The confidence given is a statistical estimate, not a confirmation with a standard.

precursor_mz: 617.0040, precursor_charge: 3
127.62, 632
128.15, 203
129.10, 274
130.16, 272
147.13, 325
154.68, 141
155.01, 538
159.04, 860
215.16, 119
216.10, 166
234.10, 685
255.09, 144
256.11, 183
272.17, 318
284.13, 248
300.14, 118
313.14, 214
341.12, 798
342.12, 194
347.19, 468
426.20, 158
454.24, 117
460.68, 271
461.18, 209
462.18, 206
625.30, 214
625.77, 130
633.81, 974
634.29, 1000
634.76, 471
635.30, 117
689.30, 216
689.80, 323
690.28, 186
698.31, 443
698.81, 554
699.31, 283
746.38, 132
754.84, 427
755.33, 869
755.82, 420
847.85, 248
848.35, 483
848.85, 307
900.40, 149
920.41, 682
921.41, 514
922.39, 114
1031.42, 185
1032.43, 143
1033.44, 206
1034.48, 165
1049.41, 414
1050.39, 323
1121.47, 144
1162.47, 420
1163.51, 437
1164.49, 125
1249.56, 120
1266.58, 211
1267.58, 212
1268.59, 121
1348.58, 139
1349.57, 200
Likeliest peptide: GPWLEPLRGPNGLDLSK
ID confidence: very strong
Molecular formula: C84H133N23O24; Precursor mass error: +0.4 ppm; Bonds covered: 10 of 16; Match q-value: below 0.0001; Species: Trichodesmium erythraeum
Annotation:
127.62, 632 unknown
128.15, 203 unknown
129.10, 274 y1-H2O
130.16, 272 unknown
147.13, 325 y1
154.68, 141 unknown
155.01, 538 b2
159.04, 860 imm W
215.16, 119 unknown
216.10, 166 y2-H2O
234.10, 685 y2
255.09, 144 unknown
256.11, 183 unknown
272.17, 318 unknown
284.13, 248 unknown
300.14, 118 unknown
313.14, 214 a3
341.12, 798 b3
342.12, 194 unknown
347.19, 468 y3
426.20, 158 a4
454.24, 117 b4
460.68, 271 unknown
461.18, 209 unknown
462.18, 206 y4
625.30, 214 y12-NH3(2+) or y12-H2O(2+)
625.77, 130 unknown
633.81, 974 unknown
634.29, 1000 y12(2+)
634.76, 471 unknown
635.30, 117 unknown
689.30, 216 y13-H2O(2+)
689.80, 323 unknown
690.28, 186 unknown
698.31, 443 unknown
698.81, 554 y13(2+)
699.31, 283 unknown
746.38, 132 y7
754.84, 427 unknown
755.33, 869 y14(2+)
755.82, 420 unknown
847.85, 248 unknown
848.35, 483 y15(2+)
848.85, 307 unknown
900.40, 149 y9
920.41, 682 unknown
921.41, 514 unknown
922.39, 114 unknown
1031.42, 185 unknown
1032.43, 143 unknown
1033.44, 206 unknown
1034.48, 165 unknown
1049.41, 414 unknown
1050.39, 323 unknown
1121.47, 144 unknown
1162.47, 420 unknown
1163.51, 437 unknown
1164.49, 125 unknown
1249.56, 120 unknown
1266.58, 211 y12
1267.58, 212 y12+i
1268.59, 121 unknown
1348.58, 139 unknown
1349.57, 200 unknown

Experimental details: The biological source of the sample is Trichodesmium erythraeum IMS101. Conditions of this sample: strain: IMS101. Proteins were subjected to digestion with trypsin. Acquisition instrument: Orbitrap Fusion. MS2 resolution: low (0.5 m/z tolerance).